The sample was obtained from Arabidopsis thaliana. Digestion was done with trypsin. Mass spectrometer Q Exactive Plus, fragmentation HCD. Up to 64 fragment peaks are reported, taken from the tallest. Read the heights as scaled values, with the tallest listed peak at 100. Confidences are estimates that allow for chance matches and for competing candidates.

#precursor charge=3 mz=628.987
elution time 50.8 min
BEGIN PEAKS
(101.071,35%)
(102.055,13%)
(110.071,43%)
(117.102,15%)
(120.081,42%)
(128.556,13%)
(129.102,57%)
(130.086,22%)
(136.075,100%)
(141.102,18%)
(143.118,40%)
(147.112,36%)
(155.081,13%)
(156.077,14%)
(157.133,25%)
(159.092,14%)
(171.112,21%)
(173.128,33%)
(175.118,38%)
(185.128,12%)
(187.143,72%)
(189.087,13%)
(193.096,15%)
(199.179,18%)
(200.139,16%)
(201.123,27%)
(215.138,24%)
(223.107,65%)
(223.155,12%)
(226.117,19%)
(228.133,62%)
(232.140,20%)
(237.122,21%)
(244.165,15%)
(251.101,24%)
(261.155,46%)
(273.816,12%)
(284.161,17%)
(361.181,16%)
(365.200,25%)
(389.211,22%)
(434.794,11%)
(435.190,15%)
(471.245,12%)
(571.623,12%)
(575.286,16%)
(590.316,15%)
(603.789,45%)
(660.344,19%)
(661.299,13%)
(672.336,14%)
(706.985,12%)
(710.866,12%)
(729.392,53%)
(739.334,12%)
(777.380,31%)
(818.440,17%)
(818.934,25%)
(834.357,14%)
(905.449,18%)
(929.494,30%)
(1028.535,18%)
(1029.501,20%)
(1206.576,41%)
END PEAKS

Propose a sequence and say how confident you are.
- ISTYTIGPFQSSK[+114.0429]GER 99%

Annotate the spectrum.
101.071: immonium Q | 102.055: immonium E | 120.081: immonium F | 136.075: immonium Y | 173.128: a2+ | 175.118: y1+ | 201.123: b2+ | 284.161: b3-H2O+ | 361.181: y3+ | 575.286: y9++ | 603.789: y10++ | 660.344: y11++ | 672.336: y5-H2O+ | 710.866: y12++ | 777.380: y6+ | 905.449: y7+ | 1206.576: y10+

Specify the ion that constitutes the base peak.
You are looking at immonium Y at m/z 136.075, which corresponds to the immonium ion of tyrosine.